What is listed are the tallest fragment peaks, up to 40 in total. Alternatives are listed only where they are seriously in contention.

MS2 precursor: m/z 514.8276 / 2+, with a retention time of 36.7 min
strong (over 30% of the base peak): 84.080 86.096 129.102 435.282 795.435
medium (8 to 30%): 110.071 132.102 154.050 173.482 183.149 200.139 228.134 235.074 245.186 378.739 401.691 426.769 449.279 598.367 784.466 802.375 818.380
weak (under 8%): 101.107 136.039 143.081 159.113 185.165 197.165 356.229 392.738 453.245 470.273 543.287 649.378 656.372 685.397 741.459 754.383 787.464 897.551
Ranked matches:
- KLNNKSVIL, probability 99%
Calculated mass: 1027.6390 Da | Error: +1.6 ppm | Protein match: DNA polymerase alpha subunit B (POLA2, Q14181) | Position in protein: 264-272 | Organism: Homo sapiens | Precursor neutral mass: 1027.641 Da | Stretches of unproven order: K1-L2
Peaks accounted for: imm(K-NH3) (84.080); imm(L/I) (86.096); a1 (101.107); y1 (132.102); y2 (245.186); b3 (356.229); b7 2+ (392.738); b8 2+ (449.279); b4-NH3 (453.245); b4 (470.273); b5 (598.367); b6 (685.397); b7 (784.466); y7 (787.464); b8 (897.551)

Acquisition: Material from Homo sapiens was analysed. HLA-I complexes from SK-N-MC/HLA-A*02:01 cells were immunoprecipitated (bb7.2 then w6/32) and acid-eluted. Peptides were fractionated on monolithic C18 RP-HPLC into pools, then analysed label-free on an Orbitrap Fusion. Experimental condition: run type: fraction series; strain: SK-N-MC expressing HLA-A*02:01; material: cells; health: Ewing sarcoma; treatment: interferon gamma; dose: 100 IU/mL; time: 24 h; extract: HLA class I peptides (bb7.2 immunoprecipitation); fraction: 8. The samples were not digested with a protease. The mass spectrometer used was Orbitrap Fusion, with HCD as the fragmentation method.